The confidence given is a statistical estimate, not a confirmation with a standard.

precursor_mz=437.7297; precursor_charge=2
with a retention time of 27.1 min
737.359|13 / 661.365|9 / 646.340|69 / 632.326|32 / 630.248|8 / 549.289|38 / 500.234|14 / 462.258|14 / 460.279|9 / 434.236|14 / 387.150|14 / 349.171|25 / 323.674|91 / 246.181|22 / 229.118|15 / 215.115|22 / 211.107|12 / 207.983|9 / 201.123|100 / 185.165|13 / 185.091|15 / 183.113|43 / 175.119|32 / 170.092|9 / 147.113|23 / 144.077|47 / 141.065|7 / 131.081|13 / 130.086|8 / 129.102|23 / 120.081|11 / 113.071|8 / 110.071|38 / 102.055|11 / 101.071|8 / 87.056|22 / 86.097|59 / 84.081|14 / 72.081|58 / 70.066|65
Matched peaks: [(147.113, "y1 +K"), (349.171, "y3 +SD"), (462.258, "y4 +I"), (549.289, "y5 +S"), (646.340, "y6 +P"), (323.674, "y6++"), (229.118, "b2 +EV"), (129.102, "y1-H2O"), (130.086, "y1-NH3"), (211.107, "b2-H2O"), (102.055, "a1"), (201.123, "a2"), (185.091, "internal PS"), (500.234, "internal PSISD"), (70.066, "P immonium"), (72.081, "V immonium"), (84.081, "K-NH3 immonium"), (86.097, "L/I immonium")]
Call: EVPSISDK
Conf.: 99%
PTMs: none | Theoretical neutral mass: 873.4444 Da | Precursor mass error: +0.6 ppm | Bond coverage: 5 of 7 | Protein match: Ribonucleoside-diphosphate reductase subunit beta (RAM_14630, A0A9R0U860) | Residues: 156-163 | Species: Amycolatopsis mediterranei | Observed mass: 873.445 Da | Residues whose order the peaks leave open: E1-V2, S6-D7

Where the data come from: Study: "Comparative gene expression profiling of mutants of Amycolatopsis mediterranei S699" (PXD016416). Sample: Amycolatopsis mediterranei S699. Experimental condition: material: cells. The digest was prepared with trypsin. Data were collected on Q Exactive.